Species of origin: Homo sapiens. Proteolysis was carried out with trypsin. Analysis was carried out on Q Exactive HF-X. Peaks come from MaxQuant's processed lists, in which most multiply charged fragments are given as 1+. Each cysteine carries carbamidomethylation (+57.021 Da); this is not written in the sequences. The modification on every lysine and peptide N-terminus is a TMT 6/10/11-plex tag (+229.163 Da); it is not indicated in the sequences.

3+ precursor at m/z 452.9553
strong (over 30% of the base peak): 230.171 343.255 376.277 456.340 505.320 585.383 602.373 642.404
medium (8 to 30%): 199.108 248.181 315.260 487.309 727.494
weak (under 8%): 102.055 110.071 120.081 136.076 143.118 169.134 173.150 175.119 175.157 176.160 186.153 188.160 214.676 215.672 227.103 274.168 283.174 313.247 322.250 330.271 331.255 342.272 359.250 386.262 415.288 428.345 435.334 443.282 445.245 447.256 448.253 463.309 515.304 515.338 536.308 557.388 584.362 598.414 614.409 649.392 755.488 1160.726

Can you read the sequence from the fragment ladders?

A neutral mass of 1355.844 Da follows from the precursor at m/z 452.9553 with charge 3+.

y series from the C-terminal end, starting value H2O + H+ (19.018):
y1 376.277: +357.259 = K(+229.16)
y2 505.320: +129.043 = E
y3 602.373: +97.053 = P
The gap from the last y ion to the whole peptide (MH+) is 754.48, which corresponds to a stretch that the mass alone does not identify

Here is the b series, read from the N-terminus and starting from a proton (1.007):
b1 343.255: +342.248 = L/I with the terminal +229.16
b2 456.340: +113.085 = L/I
b3 585.383: +129.043 = E
b4 642.404: +57.021 = G
b5 755.488: +113.084 = L/I
Between the last b ion and the whole peptide (MH+ - H2O): 583.35 = a stretch that the mass alone does not identify

The match is the peptide LIEGLPEK. Its calculated mass is 1355.843 Da. Caveat: nothing in these steps tells L from I.

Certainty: firm, 99%
Fragment ions: 102.06: E immonium, 199.11: internal-PE-CO, 227.10: internal-PE, 230.17: cleaved tag, 315.26: a1, 343.26: b1, 359.25: y1-NH3, 376.28: y1, 428.35: a2, 456.34: b2, 487.31: y2-H2O, 505.32: y2, 557.39: a3, 584.36: y3-H2O, 585.38: b3, 602.37: y3, 614.41: a4, 642.40: b4, 727.49: a5, 755.49: b5